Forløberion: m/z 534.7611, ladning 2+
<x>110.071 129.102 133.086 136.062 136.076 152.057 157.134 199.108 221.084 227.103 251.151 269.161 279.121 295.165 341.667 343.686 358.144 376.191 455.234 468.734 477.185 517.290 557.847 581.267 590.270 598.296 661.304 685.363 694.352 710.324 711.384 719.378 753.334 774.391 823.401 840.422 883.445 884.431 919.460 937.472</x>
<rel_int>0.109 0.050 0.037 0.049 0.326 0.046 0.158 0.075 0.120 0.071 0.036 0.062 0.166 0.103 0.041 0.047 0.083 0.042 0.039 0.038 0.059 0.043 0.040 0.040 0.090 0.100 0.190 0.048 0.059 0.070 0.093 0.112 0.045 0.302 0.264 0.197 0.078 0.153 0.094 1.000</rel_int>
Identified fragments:
ion	m/z
y2 +HL	269.161
y5 +NTN	598.296
y6 +I	711.384
y7 +E	840.422
y8 +P	937.472
b3 +MPE	358.144
y2-H2O	251.151
y5-NH3	581.267
y6-NH3	694.352
y7-NH3	823.401
y8-H2O	919.460
PE-CO internal	199.108
PE internal	227.103
imm. H	110.071
Peptide: MPEINTNHL, high
Precursor mass error: +0.6 ppm; Cleavages seen: 5 of 8; Protein's organism: Homo sapiens; Measured neutral mass: 1067.508 Da

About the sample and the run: Biological source: Homo sapiens. Recorded for this sample: material: primary tumor tissue (rectum); clinical group: rectum adenocarcinoma; extract: HLA class I peptides (W6/32 immunoprecipitation). Digestion protocol: none (no protease). The experiment used Orbitrap Ascend as its mass spectrometer.